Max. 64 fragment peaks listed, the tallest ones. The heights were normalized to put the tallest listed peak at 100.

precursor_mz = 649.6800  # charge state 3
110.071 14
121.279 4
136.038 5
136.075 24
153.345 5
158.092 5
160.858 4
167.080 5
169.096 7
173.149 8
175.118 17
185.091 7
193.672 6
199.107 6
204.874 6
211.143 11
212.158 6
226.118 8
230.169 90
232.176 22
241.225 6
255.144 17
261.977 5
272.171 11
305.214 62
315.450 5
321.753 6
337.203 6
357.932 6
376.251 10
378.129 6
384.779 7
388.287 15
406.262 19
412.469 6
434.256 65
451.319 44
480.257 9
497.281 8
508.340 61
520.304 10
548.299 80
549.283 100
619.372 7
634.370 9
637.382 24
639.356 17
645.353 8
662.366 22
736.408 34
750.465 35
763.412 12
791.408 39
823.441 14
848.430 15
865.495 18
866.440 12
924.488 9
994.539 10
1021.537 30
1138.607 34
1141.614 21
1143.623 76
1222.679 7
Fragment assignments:
158.092	y(1)-NH3
175.118	y(1)
255.144	y(2)-NH3
272.171	y(2)
305.214	intact tag
406.262	a(1)
434.256	b(1)
480.257	y(4)-NH3
497.281	y(4)
520.304	a(2)
548.299	b(2)
639.356	y(6)
645.353	b(3)
736.408	y(7)
823.441	y(8)
924.488	y(9)
1021.537	y(10)
Putative peptide: (+304.21)-ENPPSPPTSPAAPQPR [confident, 99%]
PTMs: a TMTpro tag on the N-terminus | Molecular formula: C79[13C]7H136N22[15N]2O27 | Matched intensity: 33% | Bond coverage: 11 of 15 | From protein: Swi5-dependent recombination DNA repair protein 1 homolog (Sfr1, Q8BP27) | Neutral mass: 1946.018 Da | Stretches of unproven order: P4-P6, P13-Q14

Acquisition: Organism(s): Mus musculus. Experimental condition: material: chondrocytes; extract: total protein (unenriched); fraction: 03. Digestion enzyme: trypsin. Instrument used: Orbitrap Fusion Lumos.